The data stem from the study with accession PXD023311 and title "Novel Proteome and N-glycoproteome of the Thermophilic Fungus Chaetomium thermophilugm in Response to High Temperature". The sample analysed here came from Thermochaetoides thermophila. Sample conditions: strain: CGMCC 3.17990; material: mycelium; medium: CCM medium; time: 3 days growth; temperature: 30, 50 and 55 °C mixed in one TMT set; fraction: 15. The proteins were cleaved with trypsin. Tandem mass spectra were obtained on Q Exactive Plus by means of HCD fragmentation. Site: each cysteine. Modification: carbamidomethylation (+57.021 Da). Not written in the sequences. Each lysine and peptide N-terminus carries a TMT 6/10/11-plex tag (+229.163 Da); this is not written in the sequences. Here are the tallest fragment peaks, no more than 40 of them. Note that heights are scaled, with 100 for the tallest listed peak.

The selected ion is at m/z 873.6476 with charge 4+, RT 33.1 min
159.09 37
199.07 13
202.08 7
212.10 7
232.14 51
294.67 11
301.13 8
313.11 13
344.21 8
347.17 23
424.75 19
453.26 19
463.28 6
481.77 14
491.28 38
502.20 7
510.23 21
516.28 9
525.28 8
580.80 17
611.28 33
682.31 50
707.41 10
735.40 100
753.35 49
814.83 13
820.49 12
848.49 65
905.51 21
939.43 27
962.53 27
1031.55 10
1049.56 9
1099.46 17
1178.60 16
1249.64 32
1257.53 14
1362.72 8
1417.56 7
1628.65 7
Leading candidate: NFPFIGGSEAIGGWNSPNCGTCWAATYN[Deamidated]GR
Confidence: firm
Competing matches: n/a
Modified residues: deamidation on N28
Molecular formula: C151[13C]4H220N41[15N]O47S2
Theoretical neutral mass: 3490.5662 Da
Precursor error: -1.4 ppm
Protein: Uncharacterized protein (CTHT_0068470, G0SH28)
Residues: 60-89
Organism: Chaetomium thermophilum
Fragment matches:
ion	m/z
y2 +GR	232.14
y3 +N[Deamidated]	347.17
y4 +Y	510.23
y5 +T	611.28
y6 +A	682.31
y7 +A	753.35
y8 +W	939.43
y9 +C	1099.46
y11 +GT	1257.53
y12 +C	1417.56
y14 +PN	1628.65
y14^2	814.83
b1 +N	344.21
b2 +F	491.28
b4 +PF	735.40
b5 +I	848.49
b6 +G	905.51
b7 +G	962.53
b8 +S	1049.56
b9 +E	1178.60
b10 +A	1249.64
b11 +I	1362.72
b8-18	1031.55
a2	463.28
a4	707.41
a5	820.49
internal NS	202.08
internal PN	212.10
internal WN	301.13
imm. W	159.09